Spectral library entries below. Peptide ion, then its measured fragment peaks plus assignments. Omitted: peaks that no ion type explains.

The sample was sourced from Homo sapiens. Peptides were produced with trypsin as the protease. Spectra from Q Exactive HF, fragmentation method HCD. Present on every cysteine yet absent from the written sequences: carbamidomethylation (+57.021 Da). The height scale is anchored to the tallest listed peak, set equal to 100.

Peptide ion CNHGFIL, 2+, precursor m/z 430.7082
110.072 (rel. int. 30) (immonium H)
120.081 (rel. int. 61) (immonium F)
132.102 (rel. int. 92) (y1)
133.043 (rel. int. 12) (a1)
195.088 (rel. int. 14) (int. HG)
342.155 (rel. int. 23) (int. HGF)
395.114 (rel. int. 14) (b3-17)
412.142 (rel. int. 22) (b3)
452.134 (rel. int. 31) (b4-17)
469.161 (rel. int. 62) (b4)
588.235 (rel. int. 58) (a5)
599.204 (rel. int. 21) (b5-17)
616.230 (rel. int. 100) (b5)
729.316 (rel. int. 12) (b6)
Confidence in the match: 0.90

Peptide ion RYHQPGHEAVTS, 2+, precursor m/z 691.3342
110.072 (rel. int. 12) (immonium H)
189.087 (rel. int. 3) (y2-18)
201.087 (rel. int. 4) (int. EA)
201.124 (rel. int. 3) (int. VT)
207.098 (rel. int. 8) (y2)
267.109 (rel. int. 3) (int. HE)
292.140 (rel. int. 3) (int. PGH)
320.171 (rel. int. 3) (b2)
421.183 (rel. int. 9) (int. PGHE)
429.236 (rel. int. 2) (a3)
438.715 (rel. int. 32) (b7^2)
457.230 (rel. int. 13) (b3)
492.221 (rel. int. 12) (int. PGHEA)
494.234 (rel. int. 4) (b8-18^2)
494.725 (rel. int. 5) (b8-17^2)
503.237 (rel. int. 79) (b8^2)
529.749 (rel. int. 3) (b9-18^2)
530.244 (rel. int. 6) (b9-17^2)
538.755 (rel. int. 100) (b9^2)
557.295 (rel. int. 9) (a4)
585.290 (rel. int. 42) (b4)
588.289 (rel. int. 16) (b10^2)
591.289 (rel. int. 6) (int. PGHEAV)
629.807 (rel. int. 7) (b11-18^2)
638.813 (rel. int. 2) (b11^2)
739.365 (rel. int. 12) (b6)
797.380 (rel. int. 5) (y8)
876.424 (rel. int. 7) (b7)
1005.468 (rel. int. 3) (b8)
1076.498 (rel. int. 3) (b9)
Confidence in the match: 0.99